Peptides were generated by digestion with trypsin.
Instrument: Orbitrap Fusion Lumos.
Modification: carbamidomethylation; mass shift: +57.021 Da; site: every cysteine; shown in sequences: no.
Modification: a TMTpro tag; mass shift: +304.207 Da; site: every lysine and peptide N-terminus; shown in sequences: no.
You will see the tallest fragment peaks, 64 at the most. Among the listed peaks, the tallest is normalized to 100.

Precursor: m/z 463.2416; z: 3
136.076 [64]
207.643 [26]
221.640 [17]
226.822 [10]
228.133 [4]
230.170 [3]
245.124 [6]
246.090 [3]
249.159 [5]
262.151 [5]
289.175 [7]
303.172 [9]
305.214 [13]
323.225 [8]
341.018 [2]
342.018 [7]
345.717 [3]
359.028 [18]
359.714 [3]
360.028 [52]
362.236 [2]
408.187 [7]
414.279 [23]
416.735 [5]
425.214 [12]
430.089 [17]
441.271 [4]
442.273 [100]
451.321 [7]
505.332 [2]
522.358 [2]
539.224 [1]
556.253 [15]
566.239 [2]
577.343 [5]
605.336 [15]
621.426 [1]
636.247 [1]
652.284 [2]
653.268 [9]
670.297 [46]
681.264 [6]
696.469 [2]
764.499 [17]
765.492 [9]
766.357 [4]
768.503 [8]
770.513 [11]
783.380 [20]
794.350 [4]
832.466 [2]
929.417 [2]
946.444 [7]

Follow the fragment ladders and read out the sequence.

The precursor, m/z 463.2416 with charge state 3+, has neutral mass 1386.703 Da.

y ladder, read from the C-terminal end, beginning with water plus a proton (19.018):
y2 262.151: +243.133 = a gap, perhaps R + S
y3 425.214: +163.063 = Y
y4 556.253: +131.039 = M
y5 670.297: +114.044 = N
y6 783.380: +113.083 = L/I
y7 946.444: +163.064 = Y
Delta mass, final y ion to intact peptide (MH+): 441.27 = H with the terminal +304.21

b ladder from the N-terminus, baseline proton = 1.007:
b1 442.273: +441.266 = H with the terminal +304.21
b2 605.336: +163.063 = Y
b4 832.466: +227.130 = a gap, perhaps A + R, or L/I + N, or Q + V

Sequence with mass gaps: HYLNMY[243.133 Da]. L stands for leucine or isoleucine, which have the same mass.

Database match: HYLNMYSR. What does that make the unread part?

The gap of 243.133 is SR, calculated 243.133.
Its calculated mass is 1386.704 Da, and the precursor gives 1386.703.

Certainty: 0.99
Matched peaks:
| m/z | ion |
|---|---|
| 136.08 | immonium Y |
| 221.64 | b1^2 |
| 228.13 | internal-LN |
| 245.12 | y2-NH3 |
| 246.09 | internal-NM |
| 262.15 | y2 |
| 303.17 | b2^2 |
| 305.21 | whole tag |
| 359.71 | b3^2 |
| 408.19 | y3-NH3 |
| 414.28 | a1 |
| 416.74 | b4^2 |
| 425.21 | y3 |
| 442.27 | b1 |
| 539.22 | y4-NH3 |
| 556.25 | y4 |
| 577.34 | a2 |
| 605.34 | b2 |
| 652.28 | y5-H2O |
| 653.27 | y5-NH3 |
| 670.30 | y5 |
| 766.36 | y6-NH3 |
| 783.38 | y6 |
| 832.47 | b4 |
| 929.42 | y7-NH3 |
| 946.44 | y7 |